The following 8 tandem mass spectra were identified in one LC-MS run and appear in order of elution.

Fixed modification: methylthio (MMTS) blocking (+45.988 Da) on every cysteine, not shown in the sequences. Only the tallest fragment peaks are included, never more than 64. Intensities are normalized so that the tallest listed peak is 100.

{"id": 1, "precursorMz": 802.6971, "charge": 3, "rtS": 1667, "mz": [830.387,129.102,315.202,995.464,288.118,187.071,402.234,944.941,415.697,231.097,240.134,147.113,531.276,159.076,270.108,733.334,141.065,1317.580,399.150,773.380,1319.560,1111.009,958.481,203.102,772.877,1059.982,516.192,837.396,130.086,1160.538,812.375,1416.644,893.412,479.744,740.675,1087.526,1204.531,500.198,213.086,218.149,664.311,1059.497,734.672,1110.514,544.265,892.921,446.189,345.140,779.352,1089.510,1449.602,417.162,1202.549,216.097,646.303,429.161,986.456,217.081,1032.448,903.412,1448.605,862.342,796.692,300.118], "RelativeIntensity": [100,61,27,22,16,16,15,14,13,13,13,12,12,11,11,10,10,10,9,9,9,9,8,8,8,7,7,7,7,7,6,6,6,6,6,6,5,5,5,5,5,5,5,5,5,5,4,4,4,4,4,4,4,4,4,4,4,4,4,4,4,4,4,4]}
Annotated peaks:
- 147.11: y1+
- 218.15: y2+
- 315.20: y3+
- 402.23: y4+
- 531.28: y5+
- 646.30: y6+
- 733.33: y7+
- 830.39: y8+
- 415.70: y8++
- 958.48: y9+
- 479.74: y9++
- 1087.53: y10+
- 544.27: y10++
- 1202.55: y11+
- 1317.58: y12+
- 1416.64: y13+
- 772.88: y14++
- 837.40: y15++
- 944.94: y17++
- 995.46: y18++
- 1059.98: y19++
- 1110.51: y20++
- 740.68: y20+++
- 187.07: b2+
- 288.12: b3+
- 417.16: b4+
- 862.34: b8+
- 1089.51: b10+
- 1204.53: b11+
- 1319.56: b12+
- 1448.61: b13+
- 129.10: y1-H2O+
- 130.09: y1-NH3+
- 812.38: y8-H2O+
- 986.46: y18-H2O++
- 270.11: b3-H2O+
- 399.15: b4-H2O+
- 500.20: b5-H2O+
- 159.08: a2+
- 796.69: prec-H2O+++
- 203.10: int. TE-CO
- 213.09: int. TE-H2O
- 216.10: int. SQ
- 217.08: int. DT
- 231.10: int. TE
- 300.12: int. PSD
- 345.14: int. SQE
- 429.16: int. PSDE
- 446.19: int. ETSQ
- 516.19: int. PSDES
- 773.38: y14++ iso1
- 1111.01: y20++ iso1
- 1449.60: b13+ iso1
Assignment: ADTETSQEKVDDEKPSDESPAK
Match probability: 99%
Mods: none | Formula: C97H156N26O45 | Error: -1.0 ppm | Explained intensity: 90% | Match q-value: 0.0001

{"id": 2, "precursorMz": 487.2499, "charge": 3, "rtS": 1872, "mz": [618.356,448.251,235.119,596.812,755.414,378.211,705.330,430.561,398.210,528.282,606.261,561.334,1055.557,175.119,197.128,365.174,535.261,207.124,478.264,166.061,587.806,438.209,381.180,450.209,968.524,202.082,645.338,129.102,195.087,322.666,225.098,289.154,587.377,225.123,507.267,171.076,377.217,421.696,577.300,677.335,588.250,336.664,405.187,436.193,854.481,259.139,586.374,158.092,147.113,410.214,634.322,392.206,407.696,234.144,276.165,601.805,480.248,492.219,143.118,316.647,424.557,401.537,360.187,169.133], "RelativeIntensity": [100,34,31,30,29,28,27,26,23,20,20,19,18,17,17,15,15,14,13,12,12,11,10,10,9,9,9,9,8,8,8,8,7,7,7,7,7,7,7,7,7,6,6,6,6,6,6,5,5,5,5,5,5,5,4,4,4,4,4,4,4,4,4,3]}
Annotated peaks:
- 175.12: y1+
- 276.17: y2+
- 377.22: y3+
- 448.25: y4+
- 561.33: y5+
- 618.36: y6+
- 755.41: y7+
- 378.21: y7++
- 854.48: y8+
- 968.52: y9+
- 1055.56: y10+
- 528.28: y10++
- 596.81: y11++
- 398.21: y11+++
- 645.34: y12++
- 430.56: y12+++
- 171.08: b2+
- 405.19: b4+
- 492.22: b5+
- 606.26: b6+
- 705.33: b7+
- 421.70: b8++
- 450.21: b9++
- 158.09: y1-NH3+
- 259.14: y2-NH3+
- 360.19: y3-NH3+
- 587.81: y11-H2O++
- 588.25: b6-H2O+
- 677.34: a7+
- 195.09: int. HG
- 202.08: int. SN
- 207.12: int. PH-CO
- 225.10: int. HS
- 235.12: int. PH
- 436.19: int. PHSN
- 438.21: int. HSNV
- 535.26: int. PHSNV
Assignment: (+42.01)-GAPHSNVHGIATTR
Match probability: 99%
Mods: acetylation on the N-terminus | Formula: C61H98N22O20 | Error: -3.4 ppm | Explained intensity: 76% | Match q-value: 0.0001

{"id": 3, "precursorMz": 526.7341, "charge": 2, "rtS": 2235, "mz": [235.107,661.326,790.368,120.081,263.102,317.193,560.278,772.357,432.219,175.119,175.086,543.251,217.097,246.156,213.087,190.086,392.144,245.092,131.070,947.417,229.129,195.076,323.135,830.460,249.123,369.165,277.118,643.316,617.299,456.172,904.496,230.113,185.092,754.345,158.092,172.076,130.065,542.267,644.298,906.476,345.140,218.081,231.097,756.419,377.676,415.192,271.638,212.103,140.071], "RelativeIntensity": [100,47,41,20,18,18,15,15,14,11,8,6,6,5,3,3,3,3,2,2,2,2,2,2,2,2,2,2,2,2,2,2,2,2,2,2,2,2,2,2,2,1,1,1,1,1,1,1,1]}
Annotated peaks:
- 175.12: y1+
- 246.16: y2+
- 317.19: y3+
- 432.22: y4+
- 560.28: y5+
- 661.33: y6+
- 790.37: y7+
- 263.10: b2+
- 392.14: b3+
- 158.09: y1-NH3+
- 229.13: y2-NH3+
- 415.19: y4-NH3+
- 542.27: y5-H2O+
- 543.25: y5-NH3+
- 271.64: y5-H2O++
- 643.32: y6-H2O+
- 644.30: y6-NH3+
- 772.36: y7-H2O+
- 245.09: b2-H2O+
- 235.11: a2+
- 212.10: int. TQ-H2O
- 213.09: int. ET-H2O
- 230.11: int. TQ
- 231.10: int. ET
- 249.12: int. FE-CO
- 277.12: int. FE
- 345.14: int. TQD
- 120.08: imm. F
Assignment: DFETQDAAR
Match probability: 99%
Mods: none | Formula: C43H65N13O18 | Error: -3.2 ppm | Explained intensity: 88% | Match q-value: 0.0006

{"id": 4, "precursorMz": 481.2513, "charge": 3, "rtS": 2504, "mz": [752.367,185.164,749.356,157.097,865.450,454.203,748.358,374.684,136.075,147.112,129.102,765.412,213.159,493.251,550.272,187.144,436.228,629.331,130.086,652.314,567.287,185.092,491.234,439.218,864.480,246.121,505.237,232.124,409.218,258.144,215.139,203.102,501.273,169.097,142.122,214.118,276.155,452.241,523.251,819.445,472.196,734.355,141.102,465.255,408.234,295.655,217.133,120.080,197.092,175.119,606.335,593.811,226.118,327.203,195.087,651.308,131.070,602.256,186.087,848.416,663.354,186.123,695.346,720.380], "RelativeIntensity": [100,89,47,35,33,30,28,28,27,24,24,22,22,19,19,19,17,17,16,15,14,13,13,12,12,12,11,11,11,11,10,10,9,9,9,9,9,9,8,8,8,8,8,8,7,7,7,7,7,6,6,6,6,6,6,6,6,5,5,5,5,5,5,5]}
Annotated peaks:
- 147.11: y1+
- 276.16: y2+
- 439.22: y3+
- 765.41: y6+
- 864.48: y7+
- 501.27: y8++
- 593.81: y10++
- 629.33: y11++
- 452.24: y12+++
- 185.09: b2+
- 129.10: y1-H2O+
- 130.09: y1-NH3+
- 258.14: y2-H2O+
- 157.10: a2+
- 226.12: int. PAG
- 327.20: int. VIN
- 491.23: int. PAGQH
- 136.08: imm. Y
Assignment: SPAGQHVINVYEK
Match probability: 99%
Mods: none | Formula: C64H100N18O20 | Error: -2.8 ppm | Explained intensity: 27% | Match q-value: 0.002

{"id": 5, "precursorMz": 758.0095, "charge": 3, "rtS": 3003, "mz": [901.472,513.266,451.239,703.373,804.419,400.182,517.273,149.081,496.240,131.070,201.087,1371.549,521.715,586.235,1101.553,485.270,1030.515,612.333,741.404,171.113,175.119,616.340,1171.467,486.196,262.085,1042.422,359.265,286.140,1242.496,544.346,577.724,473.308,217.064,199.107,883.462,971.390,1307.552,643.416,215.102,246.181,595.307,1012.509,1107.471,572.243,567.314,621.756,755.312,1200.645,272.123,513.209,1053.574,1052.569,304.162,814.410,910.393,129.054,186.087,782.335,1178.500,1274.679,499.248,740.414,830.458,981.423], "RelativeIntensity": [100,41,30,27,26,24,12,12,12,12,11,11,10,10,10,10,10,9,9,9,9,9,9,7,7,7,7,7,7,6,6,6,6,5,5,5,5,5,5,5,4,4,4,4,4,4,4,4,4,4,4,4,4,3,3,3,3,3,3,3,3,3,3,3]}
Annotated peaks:
- 175.12: y1+
- 304.16: y2+
- 517.27: y4+
- 616.34: y5+
- 703.37: y6+
- 804.42: y7+
- 901.47: y8+
- 451.24: y8++
- 1030.52: y9+
- 1101.55: y10+
- 262.09: b2+
- 755.31: b7+
- 971.39: b9+
- 486.20: b9++
- 1042.42: b10+
- 521.72: b10++
- 1171.47: b11+
- 586.24: b11++
- 1242.50: b12+
- 621.76: b12++
- 1371.55: b13+
- 883.46: y8-H2O+
- 1012.51: y9-H2O+
- 1107.47: b11-CH4SO+
- 577.72: b11-NH3++
- 1178.50: b12-CH4SO+
- 1307.55: b13-CH4SO+
- 171.11: int. PT-CO
- 199.11: int. PT
- 201.09: int. EA
- 272.12: int. AEA
- 286.14: int. PTS
- 499.25: int. PTSVN
Assignment: M(+15.99)NGALDHSEAEAEPTSVNVER
Match probability: 99%
Mods: oxidation on M1 | Formula: C91H146N28O38S | Error: -0.3 ppm | Explained intensity: 63% | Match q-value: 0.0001

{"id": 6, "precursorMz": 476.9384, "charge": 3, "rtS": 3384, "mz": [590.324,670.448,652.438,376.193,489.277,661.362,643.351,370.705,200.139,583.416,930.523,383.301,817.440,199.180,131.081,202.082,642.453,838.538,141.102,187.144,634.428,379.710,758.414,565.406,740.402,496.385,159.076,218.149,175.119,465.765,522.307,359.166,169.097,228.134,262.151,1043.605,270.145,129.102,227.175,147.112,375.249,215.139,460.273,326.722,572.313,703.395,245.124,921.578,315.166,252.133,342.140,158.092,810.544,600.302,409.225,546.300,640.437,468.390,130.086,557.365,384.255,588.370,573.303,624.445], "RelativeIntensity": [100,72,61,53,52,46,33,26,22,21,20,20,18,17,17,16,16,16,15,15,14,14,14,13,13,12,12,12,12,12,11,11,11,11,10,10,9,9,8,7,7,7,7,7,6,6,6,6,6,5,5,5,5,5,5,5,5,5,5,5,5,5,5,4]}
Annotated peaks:
- 147.11: y1+
- 218.15: y2+
- 460.27: y4+
- 588.37: y5+
- 703.40: y6+
- 817.44: y7+
- 409.23: y7++
- 930.52: y8+
- 465.77: y8++
- 1043.61: y9+
- 522.31: y9++
- 159.08: b2+
- 129.10: y1-H2O+
- 130.09: y1-NH3+
- 200.14: y2-H2O+
- 131.08: a2+
- 245.12: a3+
Assignment: ASNILLNDKLEAK
Match probability: 99%
Mods: none | Formula: C62H109N17O21 | Error: -3.5 ppm | Explained intensity: 18% | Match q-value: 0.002

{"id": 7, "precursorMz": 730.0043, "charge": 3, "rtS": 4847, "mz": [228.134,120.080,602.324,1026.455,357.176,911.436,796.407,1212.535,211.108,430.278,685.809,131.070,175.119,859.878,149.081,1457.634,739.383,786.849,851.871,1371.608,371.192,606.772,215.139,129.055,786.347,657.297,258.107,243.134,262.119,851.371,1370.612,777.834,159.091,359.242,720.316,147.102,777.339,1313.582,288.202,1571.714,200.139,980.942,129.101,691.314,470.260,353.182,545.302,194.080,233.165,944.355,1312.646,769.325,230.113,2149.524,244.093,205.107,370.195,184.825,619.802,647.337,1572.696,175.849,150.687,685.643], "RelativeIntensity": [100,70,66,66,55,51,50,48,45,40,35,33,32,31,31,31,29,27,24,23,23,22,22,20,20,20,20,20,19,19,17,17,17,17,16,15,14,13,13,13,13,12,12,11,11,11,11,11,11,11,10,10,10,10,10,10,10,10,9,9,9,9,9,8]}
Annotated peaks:
- 175.12: y1+
- 288.20: y2+
- 359.24: y3+
- 430.28: y4+
- 545.30: y5+
- 602.32: y6+
- 739.38: y7+
- 370.20: y7++
- 796.41: y8+
- 911.44: y9+
- 1026.46: y10+
- 1212.54: y11+
- 606.77: y11++
- 1313.58: y12+
- 657.30: y12++
- 1370.61: y13+
- 685.81: y13++
- 1457.63: y14+
- 786.35: y15++
- 859.88: y16++
- 980.94: y18++
- 228.13: b2+
- 357.18: b3+
- 470.26: b4+
- 720.32: y14-H2O++
- 777.34: y15-H2O++
- 777.83: y15-NH3++
- 851.37: y16-NH3++
- 211.11: b2-NH3+
- 200.14: a2+
- 215.14: int. EL-CO
- 230.11: int. QE-CO
- 243.13: int. EL
- 244.09: int. GDA
- 258.11: int. QE
- 262.12: int. FN
- 353.18: int. QEL-H2O
- 371.19: int. QEL
- 120.08: imm. F
- 159.09: imm. W
- 786.85: y15++ iso1
- 851.87: y16-NH3++ iso1
- 1371.61: y13+ iso1
Assignment: VQELFNSGTWDDGHGDAALR
Match probability: 99%
Mods: none | Formula: C94H138N28O33 | Error: -3.2 ppm | Explained intensity: 82% | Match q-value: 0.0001

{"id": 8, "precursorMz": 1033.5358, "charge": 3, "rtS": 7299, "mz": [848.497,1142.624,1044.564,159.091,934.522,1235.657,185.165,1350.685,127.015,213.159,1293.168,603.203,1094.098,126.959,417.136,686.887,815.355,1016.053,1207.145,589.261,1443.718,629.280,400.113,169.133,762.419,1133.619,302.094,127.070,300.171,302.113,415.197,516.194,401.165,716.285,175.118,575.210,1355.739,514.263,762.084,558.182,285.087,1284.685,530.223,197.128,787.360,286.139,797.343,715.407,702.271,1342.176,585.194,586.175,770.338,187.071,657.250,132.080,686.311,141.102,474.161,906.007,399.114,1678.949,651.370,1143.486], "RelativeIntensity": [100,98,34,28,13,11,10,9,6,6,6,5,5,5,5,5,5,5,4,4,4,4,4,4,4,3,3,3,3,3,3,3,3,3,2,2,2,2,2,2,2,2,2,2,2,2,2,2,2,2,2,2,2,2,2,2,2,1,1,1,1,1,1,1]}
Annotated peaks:
- 175.12: y1+
- 715.41: y7+
- 651.37: y12++
- 686.89: y13++
- 848.50: y16++
- 906.01: y17++
- 934.52: y18++
- 1016.05: y19++
- 1044.56: y20++
- 1094.10: y21++
- 1142.62: y22++
- 1207.15: y23++
- 1235.66: y24++
- 1293.17: y25++
- 1350.69: y26++
- 1443.72: y27++
- 213.16: b2+
- 514.26: b4+
- 686.31: b6+
- 815.36: b7+
- 1355.74: y13-NH3+
- 1678.95: y16-NH3+
- 1133.62: y22-H2O++
- 1342.18: y26-NH3++
- 797.34: b7-H2O+
- 185.17: a2+
- 787.36: a7+
- 169.13: int. PV-CO
- 187.07: int. GE
- 197.13: int. PV
- 300.17: int. LW
- 302.11: int. WD
- 415.20: int. LWD
- 417.14: int. WDD
- 474.16: int. WDDG
- 530.22: int. LWDD
- 589.26: int. PVGYGD
- 159.09: imm. W
Assignment: VLWDDGEPVGYGDPLIAVRPSFPGIVSSR
Match probability: 99%
Mods: none | Formula: C142H216N36O42 | Error: -0.6 ppm | Explained intensity: 85% | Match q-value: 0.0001

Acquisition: Material from Marchantia polymorpha was analysed. Protein digestion was performed with trypsin. Spectra from Orbitrap Exploris 480, fragmentation method HCD.